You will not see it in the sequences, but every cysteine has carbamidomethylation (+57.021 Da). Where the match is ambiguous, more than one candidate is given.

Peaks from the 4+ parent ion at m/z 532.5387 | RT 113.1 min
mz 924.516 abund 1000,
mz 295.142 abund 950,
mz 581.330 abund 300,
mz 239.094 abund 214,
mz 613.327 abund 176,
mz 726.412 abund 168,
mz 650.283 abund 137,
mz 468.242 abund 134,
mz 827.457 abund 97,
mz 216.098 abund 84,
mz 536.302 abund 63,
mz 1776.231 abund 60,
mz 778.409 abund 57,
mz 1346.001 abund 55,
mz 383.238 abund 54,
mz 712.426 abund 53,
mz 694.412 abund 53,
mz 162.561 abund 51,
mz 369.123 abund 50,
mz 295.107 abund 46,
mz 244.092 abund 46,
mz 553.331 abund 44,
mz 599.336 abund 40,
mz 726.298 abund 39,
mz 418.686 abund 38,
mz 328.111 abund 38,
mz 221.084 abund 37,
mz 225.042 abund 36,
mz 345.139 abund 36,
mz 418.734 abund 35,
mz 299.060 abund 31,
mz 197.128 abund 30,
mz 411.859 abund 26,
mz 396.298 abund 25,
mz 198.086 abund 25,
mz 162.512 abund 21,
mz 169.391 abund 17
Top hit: ELKDLLTNEFPTLTEHVK, probability 90%
Monoisotopic mass: 2126.1259 Da | Intensity explained: 53% | Bond coverage: 8 of 17 | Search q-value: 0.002 | Protein match: Protein S100-B-like (LOC113069716, A0A6P6MQB3) | Protein positions: 32-49 | Termini: one end was not made by the enzyme
Fragment matches:
m/z 198.086: int TN-H2O
m/z 216.098: int TN
m/z 244.092: int NE
m/z 345.139: int TNE
m/z 383.238: y3
m/z 468.242: b4-H2O
m/z 536.302: y9^2
m/z 581.330: b5-H2O
m/z 599.336: b5
m/z 613.327: y5
m/z 694.412: b6-H2O
m/z 712.426: b6
m/z 726.412: y6
m/z 827.457: y7
m/z 924.516: y8

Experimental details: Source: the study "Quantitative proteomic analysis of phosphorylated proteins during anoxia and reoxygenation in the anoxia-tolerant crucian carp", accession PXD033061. The sample comes from Carassius carassius. Enzyme: trypsin. The instrument was Q Exactive.